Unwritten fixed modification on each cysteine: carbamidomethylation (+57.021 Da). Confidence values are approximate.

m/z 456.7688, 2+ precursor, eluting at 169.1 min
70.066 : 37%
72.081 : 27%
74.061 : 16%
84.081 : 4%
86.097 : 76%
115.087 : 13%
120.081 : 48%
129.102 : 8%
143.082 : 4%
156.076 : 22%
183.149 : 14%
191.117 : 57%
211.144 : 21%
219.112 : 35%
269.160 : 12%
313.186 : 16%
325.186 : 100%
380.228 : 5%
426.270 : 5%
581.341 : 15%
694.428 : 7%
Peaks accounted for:
86.097  imm L/I
120.081  imm F
156.076  y1
191.117  a2
219.112  b2
269.160  y2
313.186  int(LAQ)
426.270  int(LAQI)
581.341  y5
694.428  y6
Peptide: AFLAQILH, probability 99%
Modified residues: none
Elemental formula: C44H69N11O10
Monoisotopic mass: 911.5229 Da
Precursor mass error: +0.2 ppm
Matched intensity: 54%
Organism: Pseudomonas putida
Order not shown by the fragments: A1-F2, A4-I6

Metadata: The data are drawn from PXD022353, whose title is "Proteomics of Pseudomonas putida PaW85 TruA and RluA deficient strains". Taxon: Pseudomonas putida KT2440. The proteins had been digested by trypsin. Tandem mass spectra were obtained on LTQ Orbitrap XL.